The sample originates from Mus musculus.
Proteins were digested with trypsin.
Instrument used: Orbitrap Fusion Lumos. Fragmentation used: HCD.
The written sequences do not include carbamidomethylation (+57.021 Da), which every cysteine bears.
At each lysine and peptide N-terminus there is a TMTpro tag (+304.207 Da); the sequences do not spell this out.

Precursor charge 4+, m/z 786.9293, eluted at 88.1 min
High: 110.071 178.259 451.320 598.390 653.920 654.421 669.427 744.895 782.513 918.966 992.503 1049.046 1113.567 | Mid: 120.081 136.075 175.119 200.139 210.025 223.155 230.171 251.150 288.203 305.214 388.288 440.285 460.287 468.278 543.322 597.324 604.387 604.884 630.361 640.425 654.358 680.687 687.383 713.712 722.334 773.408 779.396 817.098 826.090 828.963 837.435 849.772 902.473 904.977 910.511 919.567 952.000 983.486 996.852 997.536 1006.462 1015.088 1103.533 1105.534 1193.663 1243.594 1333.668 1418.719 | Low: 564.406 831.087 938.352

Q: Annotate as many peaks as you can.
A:
y1 451.320
y2 598.390
y3 669.427
y4 782.513
y5 919.567
y5(2+) 460.287
y12(2+) 828.963
b1 468.278
b2 597.324
b5(2+) 630.361
b6(2+) 687.383
b7(2+) 744.895
b8(2+) 773.408
b10(2+) 837.435
b11(2+) 918.966
b12(2+) 992.503
b13(2+) 1049.046
b14(2+) 1113.567
b16(3+) 826.090
b17(3+) 849.772
a1 440.285
internal HL-CO 223.155
internal HL 251.150
H immonium 110.071
F immonium 120.081
Y immonium 136.075
cleaved tag 305.214

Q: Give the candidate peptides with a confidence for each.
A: YETEKNN(deam)GAGYFLEHLAFK (prob. 98%)

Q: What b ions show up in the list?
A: b1, b2, b5, b6, b7, b8, b10, b11, b12, b13, b14, b16 and b17.

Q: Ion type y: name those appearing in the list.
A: y1, y2, y3, y4, y5 and y12.

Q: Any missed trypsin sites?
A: The count is 1, after K5.

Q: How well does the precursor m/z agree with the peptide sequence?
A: Taking 786.9260 as the calculated m/z, the error equals +4.2 ppm.